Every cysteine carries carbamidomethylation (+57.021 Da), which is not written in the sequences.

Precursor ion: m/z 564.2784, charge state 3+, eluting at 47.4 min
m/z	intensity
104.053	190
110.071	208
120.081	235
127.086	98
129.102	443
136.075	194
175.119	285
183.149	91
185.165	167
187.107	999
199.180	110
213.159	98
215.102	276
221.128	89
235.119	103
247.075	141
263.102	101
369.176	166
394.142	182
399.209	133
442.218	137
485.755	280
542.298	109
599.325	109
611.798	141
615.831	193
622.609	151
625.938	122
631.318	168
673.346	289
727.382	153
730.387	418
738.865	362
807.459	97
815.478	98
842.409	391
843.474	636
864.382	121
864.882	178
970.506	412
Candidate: DVMDFIKDQSLSHR
Probability: 99%
Mods: none
Theoretical neutral mass: 1689.8145 Da
Share of listed intensity explained: 57%
Backbone bonds with an ion: 10 of 13
Taxon: Homo sapiens
Neutral mass: 1689.813 Da
Residues the ladder does not order: D1-V2, S10-L11, S12-H13
Marked peaks: immonium M (104.053), immonium H (110.071), immonium F (120.081), y1 (175.119), a2 (187.107), b2 (215.102), internal MD (247.075), internal DF (263.102), internal MDF (394.142), y3 (399.209), y8(2+) (485.755), y9(2+) (542.298), y5 (599.325), y10(2+) (615.831), y11(2+) (673.346), y6 (727.382), y12(2+) (738.865), y7 (842.409), y8 (970.506)

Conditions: Species of origin: Homo sapiens. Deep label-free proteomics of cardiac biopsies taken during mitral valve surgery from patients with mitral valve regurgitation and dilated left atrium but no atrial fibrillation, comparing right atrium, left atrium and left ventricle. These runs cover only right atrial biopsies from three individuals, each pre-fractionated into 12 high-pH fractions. Enzymatic digestion was performed using trypsin. Acquisition details: instrument Q Exactive, fragmentation HCD.